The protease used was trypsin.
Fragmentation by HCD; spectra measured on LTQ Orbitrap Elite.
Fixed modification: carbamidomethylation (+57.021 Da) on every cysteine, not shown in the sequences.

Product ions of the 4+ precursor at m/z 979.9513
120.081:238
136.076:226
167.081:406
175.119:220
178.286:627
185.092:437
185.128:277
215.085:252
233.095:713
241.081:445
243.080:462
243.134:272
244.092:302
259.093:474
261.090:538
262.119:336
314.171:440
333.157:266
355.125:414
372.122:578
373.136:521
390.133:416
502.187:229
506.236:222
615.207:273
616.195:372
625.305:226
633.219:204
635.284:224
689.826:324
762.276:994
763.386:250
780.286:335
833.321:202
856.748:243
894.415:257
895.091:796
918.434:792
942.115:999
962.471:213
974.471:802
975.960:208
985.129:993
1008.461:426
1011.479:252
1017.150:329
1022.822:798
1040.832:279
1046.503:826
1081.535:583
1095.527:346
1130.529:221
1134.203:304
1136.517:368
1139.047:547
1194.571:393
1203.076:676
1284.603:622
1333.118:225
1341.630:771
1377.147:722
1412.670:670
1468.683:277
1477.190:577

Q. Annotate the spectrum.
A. 175.12 = y1 | 506.24 = y4 | 635.28 = y5 | 894.42 = y7 | 1008.46 = y8 | 1136.52 = y9 | 625.31 = y10++ | 689.83 = y11++ | 974.47 = y16++ | 1081.54 = y18++ | 1139.05 = y19++ | 1203.08 = y20++ | 1284.60 = y21++ | 856.75 = y21+++ | 1341.63 = y22++ | 1377.15 = y23++ | 918.43 = y23+++ | 1412.67 = y24++ | 942.12 = y24+++ | 1477.19 = y25++ | 985.13 = y25+++ | 1022.82 = y26+++ | 1046.50 = y27+++ | 1095.53 = y28+++ | 261.09 = b2 | 390.13 = b3 | 633.22 = b5 | 780.29 = b6 | 1130.53 = y19-NH3++ | 1194.57 = y20-NH3++ | 1333.12 = y22-NH3++ | 1468.68 = y25-NH3++ | 243.08 = b2-H2O | 372.12 = b3-H2O | 615.21 = b5-H2O | 616.20 = b5-NH3 | 762.28 = b6-H2O | 233.10 = a2 | 185.13 = int(AL) | 241.08 = int(EE-H2O) | 243.13 = int(LE) | 244.09 = int(EN) | 259.09 = int(EE) | 262.12 = int(NF) | 314.17 = int(ALE) | 333.16 = int(NFA) | 355.13 = int(EEN-H2O) | 373.14 = int(EEN) | 120.08 = Imm-F | 136.08 = Imm-Y

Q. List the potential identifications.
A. EMEENFALEAANYQDTIGRLQDEIQNMKEEMAR
Match confidence: near certain, 99%

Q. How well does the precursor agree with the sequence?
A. The deviation from the calculated m/z of 979.9501 is +1.2 ppm.